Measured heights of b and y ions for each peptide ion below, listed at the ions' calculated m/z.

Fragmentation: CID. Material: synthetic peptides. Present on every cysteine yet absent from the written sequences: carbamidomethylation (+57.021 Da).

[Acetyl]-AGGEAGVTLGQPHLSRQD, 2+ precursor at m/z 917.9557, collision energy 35
357.140 130 b4
418.204 30 y3
428.178 170 b5
485.199 350 b6
505.237 180 y4
584.267 150 b7
618.321 120 y5
626.326 40 y11 2+
675.860 20 y12 2+
685.315 120 b8
704.371 70 y13 2+
739.889 110 y14 2+
755.379 50 y6
787.408 90 b16 2+
798.399 20 b9
804.410 20 y15 2+
832.921 20 y16 2+
851.437 200 b17 2+
852.432 999 y7
855.421 40 b10
861.432 150 y17 2+
980.491 70 y8
1037.512 509 y9
1150.596 190 y10
1217.591 90 b13
1251.644 390 y11
1330.675 140 b14
1350.712 30 y12
1407.734 80 y13
1417.707 30 b15
1478.771 30 y14

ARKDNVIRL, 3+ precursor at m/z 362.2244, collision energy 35
228.146 51 b2
236.137 154 b4 2+
250.681 26 y4 2+
288.203 154 y2
293.159 51 b5 2+
342.693 307 b6 2+
356.240 538 b3
401.287 999 y3
471.267 102 b4
477.286 51 b8 2+
500.355 179 y4
585.310 26 b5
614.398 77 y5

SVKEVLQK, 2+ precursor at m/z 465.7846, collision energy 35
147.113 160 y1
187.108 190 b2
244.166 70 y4 2+
275.171 210 y2
315.203 70 b3
328.703 30 b6 2+
372.734 599 y6 2+
388.255 150 y3
392.732 20 b7 2+
422.269 30 y7 2+
444.245 60 b4
543.314 160 b5
616.366 619 y5
656.398 230 b6
744.461 999 y6
784.456 60 b7

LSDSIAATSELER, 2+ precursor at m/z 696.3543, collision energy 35
304.162 40 y2
316.150 30 b3
367.688 30 y6 2+
403.182 60 b4
417.246 80 y3
438.725 20 y8 2+
516.266 200 b5
546.288 130 y4
587.304 150 b6
596.296 20 y11 2+
633.320 310 y5
639.812 90 y12 2+
658.341 120 b7
734.368 400 y6
759.388 60 b8
805.405 490 y7
846.420 30 b9
876.442 999 y8
975.463 20 b10
989.526 90 y9
1076.558 40 y10
1088.547 30 b11
1191.585 40 y11
1217.590 30 b12

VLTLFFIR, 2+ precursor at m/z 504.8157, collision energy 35
175.119 50 y1
213.160 290 b2
288.203 90 y2
314.207 150 b3
348.216 10 y5 2+
398.739 140 y6 2+
427.292 180 b4
435.271 190 y3
455.281 30 y7 2+
574.360 80 b5
582.340 450 y4
695.424 200 y5
721.428 50 b6
796.472 999 y6
834.512 40 b7
909.556 30 y7

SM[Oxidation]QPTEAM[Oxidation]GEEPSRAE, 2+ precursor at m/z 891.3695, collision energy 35
363.133 70 b3
375.199 40 y3
460.186 20 b4
462.231 40 y4
511.216 20 y9 2+
559.283 999 y5
561.234 30 b5
611.256 100 y11 2+
661.780 30 y12 2+
688.326 340 y6
690.276 100 b6
710.306 210 y13 2+
761.313 70 b7
774.336 200 y14 2+
782.324 180 b14 2+
817.369 330 y7
847.853 70 y15 2+
874.390 430 y8
908.349 60 b8
965.370 30 b9
1021.425 220 y9
1092.463 330 y10
1094.413 140 b10
1221.505 110 y11
1223.455 390 b11
1320.508 20 b12
1322.553 20 y12
1407.540 20 b13
1419.606 589 y13
1547.664 70 y14

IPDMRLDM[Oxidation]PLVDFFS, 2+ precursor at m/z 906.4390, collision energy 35
400.187 32 y3
457.212 48 b4
494.733 32 b8 2+
515.214 81 y4
543.260 97 b9 2+
599.802 81 b10 2+
613.313 97 b5
614.282 97 y5
649.336 145 b11 2+
678.337 16 y11 2+
706.849 467 b12 2+
726.397 113 b6
727.366 64 y6
780.383 580 b13 2+
801.371 64 y13 2+
824.419 580 y7
841.424 596 b7
849.897 322 y14 2+
853.918 999 b14 2+
971.454 226 y8
988.459 951 b8
1085.512 113 b9
1086.481 81 y9
1198.596 290 b10
1199.565 161 y10
1297.664 709 b11
1355.666 32 y11
1412.691 242 b12
1486.707 64 y12
1559.760 129 b13
1601.734 32 y13

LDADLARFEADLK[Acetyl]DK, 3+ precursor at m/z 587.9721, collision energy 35
229.118 90 b2
300.155 20 b3
378.206 10 b7 2+
415.182 40 b4
432.245 20 y3
504.256 20 y8 2+
516.261 80 b9 2+
528.266 40 b5
545.329 40 y4
551.780 30 b10 2+
582.306 40 y9 2+
609.293 20 b11 2+
617.825 270 y10 2+
660.356 50 y5
665.836 10 b12 2+
674.367 140 y11 2+
731.393 230 y6
731.880 80 y12 2+
750.888 10 b13 2+
755.405 10 b7
767.399 999 y13 2+
808.402 10 b14 2+
824.912 200 y14 2+
860.436 10 y7
1007.504 20 y8

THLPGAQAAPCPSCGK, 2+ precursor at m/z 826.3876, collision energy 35
239.114 50 b2
352.198 310 b3
364.165 10 y3
548.250 90 y5
577.309 30 b6
650.792 130 y13 2+
705.368 60 b7
707.334 350 y14 2+
708.280 20 y6
724.824 20 b14 2+
753.335 20 b15 2+
776.405 110 b8
805.333 270 y7
847.442 180 b9
876.370 90 y8
947.407 90 y9
1075.466 40 y10
1104.526 80 b11
1146.503 20 y11
1203.525 40 y12
1300.577 999 y13
1413.661 130 y14

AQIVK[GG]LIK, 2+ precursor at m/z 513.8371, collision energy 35
147.113 40 y1
200.103 460 b2
260.197 100 y2
313.187 260 b3
373.281 120 y3
384.242 30 b6 2+
412.255 120 b4
414.289 80 y6 2+
478.319 50 y7 2+
615.419 310 y4
654.393 70 b5
714.487 609 y5
767.477 110 b6
827.571 999 y6
880.561 370 b7

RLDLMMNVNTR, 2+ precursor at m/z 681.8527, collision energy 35
270.192 45 b2
276.167 30 y2
315.176 30 b5 2+
367.684 60 y6 2+
385.219 507 b3
390.210 30 y3
433.205 15 y7 2+
437.717 45 b7 2+
487.252 30 b8 2+
489.278 45 y4
498.303 75 b4
544.273 30 b9 2+
547.260 15 y9 2+
594.797 45 b10 2+
603.321 60 y5
629.344 194 b5
734.361 45 y6
760.384 134 b6
865.402 149 y7
874.427 119 b7
973.496 164 b8
978.486 999 y8
1087.539 119 b9
1093.513 119 y9
1188.586 75 b10
1206.597 149 y10

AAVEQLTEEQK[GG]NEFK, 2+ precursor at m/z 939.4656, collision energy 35
294.181 100 y2
371.193 60 b4
423.224 60 y3
499.251 70 b5
518.757 20 y7 2+
537.267 280 y4
583.278 30 y8 2+
612.335 180 b6
633.802 20 y9 2+
690.344 20 y10 2+
713.383 120 b7
728.357 20 b12 2+
754.373 80 y11 2+
779.405 360 y5
792.879 50 b13 2+
818.894 190 y12 2+
842.425 140 b8
866.413 30 b14 2+
868.429 240 y13 2+
903.947 30 y14 2+
907.463 370 y6
971.468 130 b9
1036.506 579 y7
1099.527 130 b10
1165.548 480 y8
1266.596 999 y9
1341.664 190 b11
1379.680 370 y10
1455.707 80 b12
1507.739 100 y11
1584.750 150 b13
1636.781 40 y12
1731.818 70 b14

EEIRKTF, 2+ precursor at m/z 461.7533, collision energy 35
166.086 749 y1
259.092 119 b2
264.642 12 b4 2+
267.134 559 y2
276.169 36 y4 2+
328.690 48 b5 2+
332.711 380 y5 2+
372.177 36 b3
379.214 999 b6 2+
395.229 143 y3
397.232 190 y6 2+
528.278 83 b4
551.330 202 y4
656.373 380 b5
664.414 226 y5
757.420 190 b6
793.457 48 y6

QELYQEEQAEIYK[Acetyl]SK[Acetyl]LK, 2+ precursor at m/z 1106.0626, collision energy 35
371.193 30 b3
430.302 30 y3
517.334 300 y4
534.256 30 b4
546.819 40 y8 2+
646.366 30 y10 2+
662.314 40 b5
687.440 260 y5
710.888 30 y11 2+
775.409 70 y12 2+
791.357 40 b6
839.438 80 y13 2+
847.899 40 b13 2+
850.503 999 y6
920.400 100 b7
920.970 120 y14 2+
963.587 470 y7
976.468 40 b15 2+
977.512 370 y15 2+
1033.010 80 b16 2+
1048.458 80 b8
1092.630 410 y8
1119.495 100 b9
1163.667 470 y9
1248.538 140 b10
1291.726 300 y10
1361.622 170 b11
1420.768 370 y11
1524.685 90 b12
1549.811 260 y12
1677.869 260 y13
1694.791 70 b13
1781.823 40 b14
1840.933 130 y14
1954.017 50 y15